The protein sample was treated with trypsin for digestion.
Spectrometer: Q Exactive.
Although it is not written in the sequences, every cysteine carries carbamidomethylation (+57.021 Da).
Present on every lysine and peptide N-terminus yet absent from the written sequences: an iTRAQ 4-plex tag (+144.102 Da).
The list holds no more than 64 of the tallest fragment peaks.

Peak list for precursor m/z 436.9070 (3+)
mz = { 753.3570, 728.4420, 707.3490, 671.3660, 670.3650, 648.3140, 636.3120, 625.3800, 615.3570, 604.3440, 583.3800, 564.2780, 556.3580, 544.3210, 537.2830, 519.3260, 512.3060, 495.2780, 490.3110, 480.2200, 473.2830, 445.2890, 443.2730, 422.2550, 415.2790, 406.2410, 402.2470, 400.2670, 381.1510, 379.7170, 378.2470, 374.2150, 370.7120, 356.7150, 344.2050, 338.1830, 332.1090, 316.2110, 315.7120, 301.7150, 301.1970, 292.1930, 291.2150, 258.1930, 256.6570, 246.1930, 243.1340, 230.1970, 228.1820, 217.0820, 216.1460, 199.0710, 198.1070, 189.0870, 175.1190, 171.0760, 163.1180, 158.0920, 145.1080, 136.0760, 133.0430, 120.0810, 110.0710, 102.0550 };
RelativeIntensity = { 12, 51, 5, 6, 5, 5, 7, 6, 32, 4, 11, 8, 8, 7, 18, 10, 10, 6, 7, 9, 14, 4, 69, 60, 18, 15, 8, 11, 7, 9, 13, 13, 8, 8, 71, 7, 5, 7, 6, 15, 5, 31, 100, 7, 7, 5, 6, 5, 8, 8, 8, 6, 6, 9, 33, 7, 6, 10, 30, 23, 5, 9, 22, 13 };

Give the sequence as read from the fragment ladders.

The precursor ion (m/z 436.9070, charge 3+) has a neutral mass of 1307.699 Da.

Take water plus a proton (19.018) as the start and read the y series from the C-terminus:
y1 291.2150: +272.1972 = K(+144.10)
y2 422.2550: +131.0400 = M
y3 537.2830: +115.0280 = D
y5 753.3570: +216.0740 = a gap (could be D + T, or E + S, in either order)
The whole peptide (MH+) lies 555.35 above the last y ion, matching a gap (residues unknown)

Stepping through the b ions from the N-terminus, beginning from a proton (1.007):
b1 216.1460: +215.1387 = A with the terminal +144.10
b2 344.2050: +128.0590 = Q
b3 443.2730: +99.0680 = V
b4 556.3580: +113.0850 = L/I

Together the steps give AQVL{216.0740}DMK, with each open stretch written as its mass. Leu and Ile weigh the same, so both are written L.

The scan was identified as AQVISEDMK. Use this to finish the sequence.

Gap 216.0740 -> SE (216.075)
Calculated mass 1307.700 Da; observed 1307.699 Da.

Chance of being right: 0.99
Peak assignments: Imm-E (102.0550); cleaved tag (145.1080); b1 (216.1460); y1 (291.2150); a2 (316.2110); SED internal (332.1090); b2 (344.2050); a3 (415.2790); y2 (422.2550); b3 (443.2730); y3 (537.2830); b4 (556.3580); b5-H2O (625.3800); y4-H2O (648.3140); y5 (753.3570)